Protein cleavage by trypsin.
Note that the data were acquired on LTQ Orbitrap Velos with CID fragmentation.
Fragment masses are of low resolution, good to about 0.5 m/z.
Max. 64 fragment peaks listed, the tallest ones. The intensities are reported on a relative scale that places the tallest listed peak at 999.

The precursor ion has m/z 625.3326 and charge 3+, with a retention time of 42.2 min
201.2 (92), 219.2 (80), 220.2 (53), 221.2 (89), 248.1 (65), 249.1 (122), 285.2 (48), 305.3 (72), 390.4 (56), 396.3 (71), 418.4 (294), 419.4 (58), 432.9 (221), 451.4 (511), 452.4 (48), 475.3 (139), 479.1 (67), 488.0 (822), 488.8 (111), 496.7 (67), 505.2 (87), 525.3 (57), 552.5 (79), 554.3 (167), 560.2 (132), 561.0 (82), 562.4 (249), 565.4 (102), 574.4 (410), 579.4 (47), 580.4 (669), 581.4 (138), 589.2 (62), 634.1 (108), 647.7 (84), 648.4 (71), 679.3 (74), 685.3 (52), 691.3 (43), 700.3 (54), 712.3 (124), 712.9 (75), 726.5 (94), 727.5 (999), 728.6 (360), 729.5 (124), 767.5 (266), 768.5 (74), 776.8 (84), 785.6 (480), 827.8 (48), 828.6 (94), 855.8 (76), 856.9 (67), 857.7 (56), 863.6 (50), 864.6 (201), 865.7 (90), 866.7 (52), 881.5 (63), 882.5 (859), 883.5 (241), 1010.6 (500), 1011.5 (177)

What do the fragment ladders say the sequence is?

With a charge of 3+, the precursor at m/z 625.3326 amounts to 1872.976 Da as a neutral molecule.

y ladder from the C-terminus, baseline water + proton = 19.018:
y1 451.4: +432.4 = K(+304.21)
y2 580.4: +129.0 = E
y3 727.5: +147.1 = F
y4 864.6: +137.1 = H
Subtracting the last y ion from MH+: 1009.4 = a gap, left open

Start at 1.007 (a proton) and follow the b series from the N-terminus:
b1 418.4: +417.4 = L/I with the terminal +304.21
b ion 767.5: +349.1 = maybe W + Y; order not shown
b ion 882.5: +115.0 = D
b ion 1010.6: +128.1 = Q

From these steps alone: [iTRAQ8plex]-L(349.1 Da)DQHFEK[iTRAQ8plex]. L is written for L/I.

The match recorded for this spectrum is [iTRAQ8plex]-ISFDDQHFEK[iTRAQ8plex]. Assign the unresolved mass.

Gap 349.1 -> SFD (349.127)
The whole peptide comes to 1872.983 Da, against 1872.976 measured.

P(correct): 0.99
Identified fragments: 451.4 (y(1)), 580.4 (y(2)), 727.5 (y(3)), 864.6 (y(4)), 554.3 (y(6)^2), 685.3 (y(8)^2), 418.4 (b(1)), 767.5 (b(4)), 882.5 (b(5)), 1010.6 (b(6)), 574.4 (b(7)^2), 647.7 (b(8)^2), 712.3 (b(9)^2), 562.4 (y(2)-18), 488.0 (y(5)-18^2), 565.4 (b(7)-18^2), 390.4 (a(1)), 432.9 (b(5)-18^2 or y(4)^2), 419.4 (b(1) 13C), 452.4 (y(1) 13C), 581.4 (y(2) 13C), 728.6 (y(3) 13C), 768.5 (b(4) 13C), 865.7 (y(4) 13C), 883.5 (b(5) 13C), 1011.5 (b(6) 13C)